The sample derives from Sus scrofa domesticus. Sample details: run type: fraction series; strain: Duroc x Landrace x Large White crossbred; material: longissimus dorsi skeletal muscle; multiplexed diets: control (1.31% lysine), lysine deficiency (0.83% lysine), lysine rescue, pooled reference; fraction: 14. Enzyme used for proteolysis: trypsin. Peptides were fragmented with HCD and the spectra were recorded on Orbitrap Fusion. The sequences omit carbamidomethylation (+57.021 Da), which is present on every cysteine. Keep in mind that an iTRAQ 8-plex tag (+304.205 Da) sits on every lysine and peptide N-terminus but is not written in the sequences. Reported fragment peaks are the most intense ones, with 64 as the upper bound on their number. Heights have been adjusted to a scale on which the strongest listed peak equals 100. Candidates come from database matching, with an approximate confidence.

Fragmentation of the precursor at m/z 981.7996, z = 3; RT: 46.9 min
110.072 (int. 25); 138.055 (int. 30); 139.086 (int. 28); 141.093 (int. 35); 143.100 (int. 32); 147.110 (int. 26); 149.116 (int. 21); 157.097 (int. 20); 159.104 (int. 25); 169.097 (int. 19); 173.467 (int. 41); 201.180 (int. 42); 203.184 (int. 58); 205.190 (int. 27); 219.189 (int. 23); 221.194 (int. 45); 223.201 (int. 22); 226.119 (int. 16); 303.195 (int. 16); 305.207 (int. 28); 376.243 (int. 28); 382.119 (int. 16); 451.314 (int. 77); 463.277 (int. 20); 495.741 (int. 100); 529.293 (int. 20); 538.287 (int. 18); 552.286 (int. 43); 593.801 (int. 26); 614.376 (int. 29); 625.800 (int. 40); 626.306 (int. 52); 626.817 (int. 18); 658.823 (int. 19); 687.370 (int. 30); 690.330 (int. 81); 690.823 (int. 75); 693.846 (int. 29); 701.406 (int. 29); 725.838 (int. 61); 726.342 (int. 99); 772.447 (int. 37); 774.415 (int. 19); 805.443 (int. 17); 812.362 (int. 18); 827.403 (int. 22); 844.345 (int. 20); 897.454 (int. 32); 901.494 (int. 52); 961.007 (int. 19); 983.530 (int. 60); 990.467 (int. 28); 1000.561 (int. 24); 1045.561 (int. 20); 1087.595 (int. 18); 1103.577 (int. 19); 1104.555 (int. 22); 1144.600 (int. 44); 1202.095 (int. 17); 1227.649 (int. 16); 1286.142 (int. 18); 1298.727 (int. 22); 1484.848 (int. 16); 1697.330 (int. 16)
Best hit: ASSHSTDLM(ox)EAMAM(ox)GSVEASYK
Est. probability: 0.65
Other contenders: ASSHSTDLM(ox)EAM(ox)AMGSVEASYK (prob. 0.35)
These differ only in where the modification sits.
Protein match: Multifunctional fusion protein (PKM, A0A8D0Y5R0)
Residues: 1007-1028
Precursor neutral mass: 2942.377 Da
Peak identities (top candidate): imm. H (110.072), b1 (376.243), y1 (451.314), b2 (463.277), b7^2 (495.741), b8^2 (552.286), y2 (614.376), b9^2 (625.800), b9^2 iso1 (626.306), b4 (687.370), b10^2 (690.330), y3 (701.406), b11^2 (725.838), b11^2 iso1 (726.342), y4 (772.447), b5 (774.415), y5 (901.494), y6-NH3 (983.530), b7 (990.467), y6 (1000.561), y7 (1087.595), b8 (1103.577), y8 (1144.600), y9-CH4SO (1227.649)